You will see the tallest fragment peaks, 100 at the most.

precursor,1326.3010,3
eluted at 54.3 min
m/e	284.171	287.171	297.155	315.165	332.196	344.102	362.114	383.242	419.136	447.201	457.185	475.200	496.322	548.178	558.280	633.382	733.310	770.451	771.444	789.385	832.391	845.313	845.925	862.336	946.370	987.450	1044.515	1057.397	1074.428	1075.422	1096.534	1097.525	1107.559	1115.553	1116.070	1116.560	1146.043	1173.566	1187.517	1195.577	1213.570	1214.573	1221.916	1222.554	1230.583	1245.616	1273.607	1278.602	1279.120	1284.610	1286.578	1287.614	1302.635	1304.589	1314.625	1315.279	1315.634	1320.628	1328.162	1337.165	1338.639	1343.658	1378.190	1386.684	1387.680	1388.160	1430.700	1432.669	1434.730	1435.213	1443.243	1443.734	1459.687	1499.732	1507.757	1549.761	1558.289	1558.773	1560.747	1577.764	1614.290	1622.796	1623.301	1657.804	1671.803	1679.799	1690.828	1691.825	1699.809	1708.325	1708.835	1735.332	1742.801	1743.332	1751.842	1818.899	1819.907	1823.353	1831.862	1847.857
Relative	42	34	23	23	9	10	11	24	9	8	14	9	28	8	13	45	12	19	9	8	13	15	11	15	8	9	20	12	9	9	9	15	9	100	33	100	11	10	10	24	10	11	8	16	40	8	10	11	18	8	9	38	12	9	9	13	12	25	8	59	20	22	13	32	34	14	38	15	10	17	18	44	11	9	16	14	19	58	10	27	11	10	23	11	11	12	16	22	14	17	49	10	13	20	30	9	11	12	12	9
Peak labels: y9+ 13C 1116.560; y9+ 1115.553; y23++ 1337.165; y30++ 13C 1708.835; y5+ 633.382; y25++ 13C 1443.734; y2+ 284.171; y10+ 1230.583; y22++ 1287.614; y12+ 1430.700; a4+ 287.171; y19++ 1116.070; y24++ 1386.684; y31++ 1751.842; y4+ 496.322; y13+ 1577.764; prec-NH3+++ 1320.628; y3+ 383.242; y28++ 13C 1623.301; b4-H2O+ 297.155; b4+ 315.165; y14+ 13C 1691.825; y11+ 1343.658; y8+ 1044.515; y31-NH3++ 1743.332; y6+ 770.451; y27++ 1558.289; y22-NH3++ 1279.120; y25++ 1443.243; y30++ 1708.325; y14+ 1690.828; y26++ 1507.757; b9-NH3+ 845.313; b9+ 862.336; y30-NH3++ 1699.809; b5-H2O+ 457.185; y27-NH3++ 1549.761; y24-NH3++ 1378.190; y9++ 558.280; y29++ 1679.799; y32++ 1831.862; y32-NH3++ 1823.353; y10-NH3+ 13C 1214.573; y22-H2O++ 1278.602; y28-NH3++ 1614.290; y16+ 13C 1819.907; y14++ 845.925; y10-NH3+ 1213.570; y13-NH3+ 1560.747; b12-H2O+ 1187.517; y25-NH3++ 1434.730; y28++ 1622.796; y20++ 1173.566; b11-H2O+ 13C 1075.422; int. ALF 332.196; b5+ 475.200; b13-H2O+ 1286.578; y16+ 1818.899; b13+ 1304.589; int. C[Carbamidomethyl]SGN 419.136; b11-H2O+ 1074.428; y19-NH3++ 1107.559; a5+ 447.201; y13++ 789.385; y23-H2O++ 1328.162; b10-NH3+ 946.370
Putative peptide: GGSLC[Carbamidomethyl]SGNETELVVNNDRQQGALFSLDAC[Carbamidomethyl]NHHLVHK
Certainty: secure, 99%
Alternative assignments: n/a
Molecular formula: C165H262N54O57S2; Monoisotopic mass: 3975.8704 Da; Precursor error: +2.7 ppm; Bond coverage: 26 of 35; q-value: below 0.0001; Protein's organism: Dreissena polymorpha

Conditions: Sample from Dreissena polymorpha. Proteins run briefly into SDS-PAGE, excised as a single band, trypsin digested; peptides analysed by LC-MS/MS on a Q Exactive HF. Enzyme: trypsin.